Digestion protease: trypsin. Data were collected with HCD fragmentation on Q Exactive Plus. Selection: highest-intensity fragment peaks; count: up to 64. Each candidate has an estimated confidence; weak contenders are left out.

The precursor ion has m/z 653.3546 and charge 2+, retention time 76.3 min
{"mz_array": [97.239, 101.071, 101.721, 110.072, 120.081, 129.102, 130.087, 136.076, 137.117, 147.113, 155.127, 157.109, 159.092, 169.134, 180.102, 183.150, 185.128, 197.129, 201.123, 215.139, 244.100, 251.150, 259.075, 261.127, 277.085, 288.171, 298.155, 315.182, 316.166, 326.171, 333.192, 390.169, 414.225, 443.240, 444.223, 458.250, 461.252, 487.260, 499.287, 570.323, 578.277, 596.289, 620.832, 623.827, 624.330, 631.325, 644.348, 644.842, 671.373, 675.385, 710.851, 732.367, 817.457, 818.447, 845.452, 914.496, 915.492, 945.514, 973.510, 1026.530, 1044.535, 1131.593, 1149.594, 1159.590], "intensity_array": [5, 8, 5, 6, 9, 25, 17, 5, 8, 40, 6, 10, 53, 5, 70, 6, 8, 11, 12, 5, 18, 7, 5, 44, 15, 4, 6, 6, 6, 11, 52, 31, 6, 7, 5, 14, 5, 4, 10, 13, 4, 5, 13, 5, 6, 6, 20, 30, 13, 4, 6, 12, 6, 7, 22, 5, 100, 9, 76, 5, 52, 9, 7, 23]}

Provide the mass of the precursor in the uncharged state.
By the relation M = (m/z − 1.00728) × 2, M is 1304.695 Da.

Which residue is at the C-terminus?
Lysine [K].

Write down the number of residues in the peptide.
10 residues in total.

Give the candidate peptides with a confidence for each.
RPTFETLQWK
Confidence in the match: very high, 99%
Other possibilities: none found

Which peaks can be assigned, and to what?
b8 973.51, immonium W 159.09, y2 333.19, y1 147.11, precursor-17(2+) 644.84, y1-18 129.10, b9 1159.59, b7 845.45, precursor-18(2+) 644.35, y1-17 130.09, b6 732.37, immonium F 120.08, a8 945.51, y9-18 1131.59, immonium Q 101.07, y9 1149.59, y3-18 443.24, b5 631.33, b5(2+) 316.17, b7-18(2+) 414.23, a7 817.46, y2-18 315.18, y3-17 444.22, y3 461.25, y5 675.39, b8(2+) 487.26

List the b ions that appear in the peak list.
b5, b6, b7, b8 and b9.